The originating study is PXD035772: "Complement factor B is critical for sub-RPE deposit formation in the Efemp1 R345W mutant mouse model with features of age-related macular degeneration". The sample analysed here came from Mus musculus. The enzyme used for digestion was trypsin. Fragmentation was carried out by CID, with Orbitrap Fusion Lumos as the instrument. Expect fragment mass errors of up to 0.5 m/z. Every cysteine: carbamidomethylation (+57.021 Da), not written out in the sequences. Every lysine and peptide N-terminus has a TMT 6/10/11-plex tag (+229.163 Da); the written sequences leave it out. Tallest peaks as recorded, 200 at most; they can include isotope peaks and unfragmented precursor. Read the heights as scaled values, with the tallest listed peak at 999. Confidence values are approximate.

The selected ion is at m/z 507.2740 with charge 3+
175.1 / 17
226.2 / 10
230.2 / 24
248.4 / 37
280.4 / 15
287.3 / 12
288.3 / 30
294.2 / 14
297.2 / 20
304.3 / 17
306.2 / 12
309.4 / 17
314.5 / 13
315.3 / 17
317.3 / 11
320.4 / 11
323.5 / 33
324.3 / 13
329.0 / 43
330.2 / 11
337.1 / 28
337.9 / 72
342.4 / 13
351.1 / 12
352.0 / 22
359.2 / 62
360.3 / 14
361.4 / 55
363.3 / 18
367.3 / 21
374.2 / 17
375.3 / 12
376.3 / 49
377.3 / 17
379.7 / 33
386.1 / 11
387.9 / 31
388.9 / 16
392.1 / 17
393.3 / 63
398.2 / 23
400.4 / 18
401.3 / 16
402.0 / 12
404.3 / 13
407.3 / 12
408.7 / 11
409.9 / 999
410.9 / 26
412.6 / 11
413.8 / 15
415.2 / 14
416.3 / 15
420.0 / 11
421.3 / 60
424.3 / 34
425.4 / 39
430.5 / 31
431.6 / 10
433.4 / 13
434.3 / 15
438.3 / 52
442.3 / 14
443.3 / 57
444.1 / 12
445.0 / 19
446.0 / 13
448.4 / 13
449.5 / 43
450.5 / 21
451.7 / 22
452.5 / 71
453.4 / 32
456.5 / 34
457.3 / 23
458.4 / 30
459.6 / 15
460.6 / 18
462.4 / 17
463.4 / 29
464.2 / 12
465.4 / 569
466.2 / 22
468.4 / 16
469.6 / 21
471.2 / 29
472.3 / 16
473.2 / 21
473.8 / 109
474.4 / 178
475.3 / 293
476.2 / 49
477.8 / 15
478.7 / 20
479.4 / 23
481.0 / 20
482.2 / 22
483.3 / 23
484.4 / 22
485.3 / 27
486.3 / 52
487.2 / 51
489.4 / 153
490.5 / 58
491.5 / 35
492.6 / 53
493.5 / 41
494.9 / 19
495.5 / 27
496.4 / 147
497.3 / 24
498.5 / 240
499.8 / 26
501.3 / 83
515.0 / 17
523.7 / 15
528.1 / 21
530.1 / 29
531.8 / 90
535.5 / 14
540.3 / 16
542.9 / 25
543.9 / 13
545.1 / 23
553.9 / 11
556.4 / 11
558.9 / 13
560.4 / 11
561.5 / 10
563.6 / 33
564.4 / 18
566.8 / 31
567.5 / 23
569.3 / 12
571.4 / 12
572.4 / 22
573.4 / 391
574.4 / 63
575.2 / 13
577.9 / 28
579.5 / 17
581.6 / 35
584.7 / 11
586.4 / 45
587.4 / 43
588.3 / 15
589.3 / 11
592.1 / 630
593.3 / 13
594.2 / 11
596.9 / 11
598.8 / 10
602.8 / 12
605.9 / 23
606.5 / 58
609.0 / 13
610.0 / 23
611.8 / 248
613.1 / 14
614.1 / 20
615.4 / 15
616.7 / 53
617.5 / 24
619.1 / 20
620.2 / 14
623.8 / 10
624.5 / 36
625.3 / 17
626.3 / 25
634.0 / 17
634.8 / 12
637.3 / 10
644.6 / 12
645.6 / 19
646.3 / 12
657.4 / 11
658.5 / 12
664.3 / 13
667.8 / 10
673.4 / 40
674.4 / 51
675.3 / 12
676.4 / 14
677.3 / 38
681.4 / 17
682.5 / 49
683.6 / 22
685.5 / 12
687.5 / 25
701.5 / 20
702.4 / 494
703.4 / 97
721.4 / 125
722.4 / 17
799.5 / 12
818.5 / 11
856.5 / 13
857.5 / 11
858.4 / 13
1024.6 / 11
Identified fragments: {"288.3": "y2", "496.4": "y4", "721.4": "y6", "409.9": "y7++", "474.4": "y8++", "531.8": "y9++", "573.4": "b3", "702.4": "b4", "465.4": "y8-H2O++", "501.3": "p-H2O+++", "497.3": "y4 iso1", "574.4": "b3 iso1", "703.4": "b4 iso1", "722.4": "y6 iso1"}
Ranking:
1. EVDEPPQHALR, confident, 99%
Modified residues: only the fixed ones
Molecular formula: C63[13C]4H107N18[15N]O21
Bond coverage: 6 of 10
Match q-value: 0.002
Protein match: Phosphatidylethanolamine-binding protein 1 (Pebp1, P70296)
Organism: Mus musculus
Neutral mass: 1518.800 Da
Termini: one end was not made by the enzyme
Order taken from the database: E1-V2, P6-Q7, H8-A9, L10-R11